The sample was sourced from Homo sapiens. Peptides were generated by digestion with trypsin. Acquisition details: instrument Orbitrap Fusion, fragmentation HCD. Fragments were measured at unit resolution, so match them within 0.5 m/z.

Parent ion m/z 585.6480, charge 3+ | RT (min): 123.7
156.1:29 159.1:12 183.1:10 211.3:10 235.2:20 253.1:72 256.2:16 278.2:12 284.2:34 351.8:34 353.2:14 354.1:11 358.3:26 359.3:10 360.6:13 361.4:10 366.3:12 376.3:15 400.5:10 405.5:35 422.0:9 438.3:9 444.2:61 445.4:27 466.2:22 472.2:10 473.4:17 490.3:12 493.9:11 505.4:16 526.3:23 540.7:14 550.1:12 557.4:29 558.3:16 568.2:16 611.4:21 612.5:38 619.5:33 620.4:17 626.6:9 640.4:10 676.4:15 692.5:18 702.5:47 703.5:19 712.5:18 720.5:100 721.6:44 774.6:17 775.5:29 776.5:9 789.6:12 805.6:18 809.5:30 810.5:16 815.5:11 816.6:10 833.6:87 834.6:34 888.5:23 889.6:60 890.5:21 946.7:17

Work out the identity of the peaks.
156.1 [y1], 253.1 [y2], 366.3 [y3], 526.3 [y4], 712.5 [y5], 809.5 [y6], 405.5 [y6++], 358.3 [b1], 505.4 [b2], 619.5 [b3], 720.5 [b4], 833.6 [b5], 946.7 [b6], 235.2 [y2-H2O], 702.5 [b4-H2O], 815.5 [b5-H2O], 692.5 [a4], 159.1 [imm(W)], 620.4 [b3 13C], 703.5 [b4-H2O 13C], 721.6 [b4 13C], 810.5 [y6 13C], 834.6 [b5 13C]

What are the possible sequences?
1. (+229.16)-QFNTLIPWC(+57.02)LPH - 99%

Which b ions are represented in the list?
b1, b2, b3, b4, b5 and b6.